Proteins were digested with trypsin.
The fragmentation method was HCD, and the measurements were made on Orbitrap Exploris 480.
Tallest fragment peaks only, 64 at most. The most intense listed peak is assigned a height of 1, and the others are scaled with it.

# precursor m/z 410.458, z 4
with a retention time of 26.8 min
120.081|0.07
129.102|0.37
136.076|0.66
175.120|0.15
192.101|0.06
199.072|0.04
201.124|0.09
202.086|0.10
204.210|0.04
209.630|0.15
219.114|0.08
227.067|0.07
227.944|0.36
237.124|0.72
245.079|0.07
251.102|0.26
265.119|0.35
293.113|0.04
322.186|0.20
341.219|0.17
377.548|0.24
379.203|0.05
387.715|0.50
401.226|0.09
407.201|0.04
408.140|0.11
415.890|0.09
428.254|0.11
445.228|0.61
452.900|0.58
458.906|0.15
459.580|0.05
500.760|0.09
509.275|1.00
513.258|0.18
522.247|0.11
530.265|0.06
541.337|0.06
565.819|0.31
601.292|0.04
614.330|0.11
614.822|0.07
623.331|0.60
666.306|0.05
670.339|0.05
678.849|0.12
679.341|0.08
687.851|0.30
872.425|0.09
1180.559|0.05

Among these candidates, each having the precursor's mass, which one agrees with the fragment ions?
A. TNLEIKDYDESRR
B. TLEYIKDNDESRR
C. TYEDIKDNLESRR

Select C (TYEDIKDNLESRR). The number of matched b and y ions is 3 for A, 3 for B and 13 for C.

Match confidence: high, 99%
Peak labels:
| m/z | ion |
|---|---|
| 175.120 | y(1) |
| 209.630 | y(3)++ |
| 387.715 | y(6)++ |
| 445.228 | y(7)++ |
| 509.275 | y(8)++ |
| 565.819 | y(9)++ |
| 377.548 | y(9)+++ |
| 623.331 | y(10)++ |
| 415.890 | y(10)+++ |
| 687.851 | y(11)++ |
| 458.906 | y(11)+++ |
| 513.258 | y(12)+++ |
| 265.119 | b(2) |
| 401.226 | y(3)-NH3 |
| 530.265 | y(4)-NH3 |
| 379.203 | y(6)-NH3++ |
| 872.425 | y(7)-NH3 |
| 500.760 | y(8)-NH3++ |
| 614.330 | y(10)-H2O++ |
| 614.822 | y(10)-NH3++ |
| 678.849 | y(11)-H2O++ |
| 679.341 | y(11)-NH3++ |
| 237.124 | a(2) |
| 227.067 | internal-ED-H2O |
| 245.079 | internal-ED |
| 293.113 | internal-YE |
| 408.140 | internal-YED |
| 136.076 | Imm-Y |